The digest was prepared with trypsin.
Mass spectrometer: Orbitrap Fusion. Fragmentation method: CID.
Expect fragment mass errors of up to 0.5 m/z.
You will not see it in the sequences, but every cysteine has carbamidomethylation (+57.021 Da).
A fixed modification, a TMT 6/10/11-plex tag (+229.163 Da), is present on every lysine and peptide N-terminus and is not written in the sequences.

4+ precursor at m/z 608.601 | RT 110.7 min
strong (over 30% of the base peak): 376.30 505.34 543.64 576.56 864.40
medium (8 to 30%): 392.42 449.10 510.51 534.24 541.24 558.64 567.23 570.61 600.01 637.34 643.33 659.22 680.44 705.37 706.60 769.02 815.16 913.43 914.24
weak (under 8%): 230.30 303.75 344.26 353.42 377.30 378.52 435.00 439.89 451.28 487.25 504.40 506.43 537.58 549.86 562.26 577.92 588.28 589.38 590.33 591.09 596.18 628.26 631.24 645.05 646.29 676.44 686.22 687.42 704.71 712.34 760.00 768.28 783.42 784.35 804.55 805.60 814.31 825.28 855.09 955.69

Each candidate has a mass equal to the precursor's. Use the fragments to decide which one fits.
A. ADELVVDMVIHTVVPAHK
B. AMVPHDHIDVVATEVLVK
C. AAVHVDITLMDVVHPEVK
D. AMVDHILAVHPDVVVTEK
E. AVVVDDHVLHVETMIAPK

It is D, AMVDHILAVHPDVVVTEK.

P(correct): 0.99
Fragment assignments:
y3++ 303.75
y1 376.30
y1 isotope 377.30
b5++ 392.42
b6++ 449.10
y2-H2O 487.25
y2 505.34
y2 isotope 506.43
b8++ 541.24
b13+++ 543.64
y8++ 558.64
b14+++ 576.56
y3-H2O 588.28
y3-H2O isotope 589.38
b16+++ 643.33
b4 646.29
b10++ 659.22
y4 705.37
b5 783.42
y5 804.55
y5 isotope 805.60
y13++ 825.28
b14++ 864.40
b15++ 913.43